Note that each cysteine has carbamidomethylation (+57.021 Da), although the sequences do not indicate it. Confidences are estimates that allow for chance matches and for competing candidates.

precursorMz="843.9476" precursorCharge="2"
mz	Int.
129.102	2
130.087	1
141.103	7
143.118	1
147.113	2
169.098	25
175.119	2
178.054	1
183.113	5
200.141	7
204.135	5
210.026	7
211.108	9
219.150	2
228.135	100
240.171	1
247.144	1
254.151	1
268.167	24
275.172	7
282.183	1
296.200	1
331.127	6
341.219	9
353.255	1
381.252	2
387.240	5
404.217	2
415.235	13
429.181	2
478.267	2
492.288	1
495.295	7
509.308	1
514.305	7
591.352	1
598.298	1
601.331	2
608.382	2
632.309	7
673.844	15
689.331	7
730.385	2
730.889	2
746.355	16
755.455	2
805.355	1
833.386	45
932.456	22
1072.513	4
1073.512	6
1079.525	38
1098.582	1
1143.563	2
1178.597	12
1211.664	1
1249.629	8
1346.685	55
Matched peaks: y1+ +K 147.113 | y2+ +G 204.135 | y3+ +A 275.172 | y4+ +E 404.217 | y6+ +PM 632.309 | y7+ +G 689.331 | y8+ +G 746.355 | y9+ +S 833.386 | y10+ +V 932.456 | y11+ +F 1079.525 | y12+ +V 1178.597 | y13+ +A 1249.629 | y14+ +P 1346.685 | y14++ 673.844 | y15++ +I 730.385 | b2+ +LN 228.135 | b3+ +I 341.219 | b5+ +PA 509.308 | b6+ +V 608.382 | b7+ +F 755.455 | y1-H2O+ 129.102 | y1-NH3+ 130.087 | b2-NH3+ 211.108 | b5-NH3+ 492.288 | b6-NH3+ 591.352 | a2+ 200.141 | internal-PA-CO 141.103 | internal-PA 169.098 | internal-VF-CO 219.150 | internal-VF 247.144 | internal-PAV 268.167 | internal-IPA 282.183 | internal-IPAV 381.252 | internal-PAVF 415.235 | internal-PMEA 429.181 | internal-PAVFV 514.305 | y15++ M+1 730.889
Suggested sequence: LNIPAVFVSGGPMEAGK [0.99]
Modifications: none | Chemical formula: C76H123N19O22S | Cleavages seen: 14 of 16 | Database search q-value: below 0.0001 | Observed mass: 1685.881 Da | Residues the ladder does not order: L1-N2, P12-M13

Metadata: The digest was prepared with trypsin. Tandem mass spectra were obtained on Q Exactive.